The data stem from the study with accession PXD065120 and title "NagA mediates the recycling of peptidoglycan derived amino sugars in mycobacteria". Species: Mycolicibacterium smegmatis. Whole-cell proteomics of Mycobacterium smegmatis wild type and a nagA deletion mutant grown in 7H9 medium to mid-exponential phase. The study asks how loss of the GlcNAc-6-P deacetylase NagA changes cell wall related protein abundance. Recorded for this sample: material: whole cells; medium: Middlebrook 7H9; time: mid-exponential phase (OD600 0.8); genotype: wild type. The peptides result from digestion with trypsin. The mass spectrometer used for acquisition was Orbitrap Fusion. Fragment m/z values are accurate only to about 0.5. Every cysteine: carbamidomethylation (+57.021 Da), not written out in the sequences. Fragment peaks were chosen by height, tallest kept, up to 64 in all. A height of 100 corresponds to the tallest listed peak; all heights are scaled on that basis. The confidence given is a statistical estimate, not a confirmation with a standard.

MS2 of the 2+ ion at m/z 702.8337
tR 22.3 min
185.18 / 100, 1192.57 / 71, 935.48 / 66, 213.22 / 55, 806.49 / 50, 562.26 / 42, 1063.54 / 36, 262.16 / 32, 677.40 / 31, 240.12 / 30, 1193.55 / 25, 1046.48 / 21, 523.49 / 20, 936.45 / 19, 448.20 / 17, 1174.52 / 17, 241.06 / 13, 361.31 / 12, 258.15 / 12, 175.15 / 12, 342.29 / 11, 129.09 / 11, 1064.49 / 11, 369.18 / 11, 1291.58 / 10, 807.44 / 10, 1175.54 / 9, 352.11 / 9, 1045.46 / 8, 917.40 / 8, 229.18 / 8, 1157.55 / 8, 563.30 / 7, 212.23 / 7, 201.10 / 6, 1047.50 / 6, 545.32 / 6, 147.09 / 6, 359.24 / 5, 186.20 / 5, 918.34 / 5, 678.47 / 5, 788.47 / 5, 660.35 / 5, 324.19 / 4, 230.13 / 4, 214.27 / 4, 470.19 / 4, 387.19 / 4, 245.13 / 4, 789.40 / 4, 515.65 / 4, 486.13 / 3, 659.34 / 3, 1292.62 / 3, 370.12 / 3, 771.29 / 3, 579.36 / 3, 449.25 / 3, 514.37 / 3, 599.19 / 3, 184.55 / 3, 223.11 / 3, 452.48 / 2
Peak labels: 175.15 y1 +R; 262.16 y2 +S; 361.31 y3 +V; 448.20 y4 +S; 562.26 y5 +N; 677.40 y6 +D; 806.49 y7 +E; 935.48 y8 +E; 1063.54 y9 +Q; 1192.57 y10 +E; 1291.58 y11 +V; 213.22 b2 +IV; 342.29 b3 +E; 470.19 b4 +Q; 245.13 y2-NH3; 545.32 y5-NH3; 659.34 y6-H2O; 660.35 y6-NH3; 788.47 y7-H2O; 917.40 y8-H2O; 1045.46 y9-H2O; 1046.48 y9-NH3; 523.49 y9-H2O++; 1174.52 y10-H2O; 324.19 b3-H2O; 185.18 a2; 449.25 y4 iso1; 563.30 y5 iso1; 678.47 y6 iso1; 807.44 y7 iso1; 918.34 y8-H2O iso1; 936.45 y8 iso1; 1047.50 y9-NH3 iso1; 1064.49 y9 iso1; 1193.55 y10 iso1; 1292.62 y11 iso1
Best candidate: IVEQEEDNSVSR
P(correct): 99%
Modified residues: none; Molecular formula: C56H93N17O25; Mass error: -0.0 ppm; Cleavages seen: 11 of 11; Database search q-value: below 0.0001; From protein: Acetolactate synthase small subunit (ilvH, A0QUX7); Protein positions: 78-89; Organism: Mycolicibacterium smegmatis; Measured neutral mass: 1403.653 Da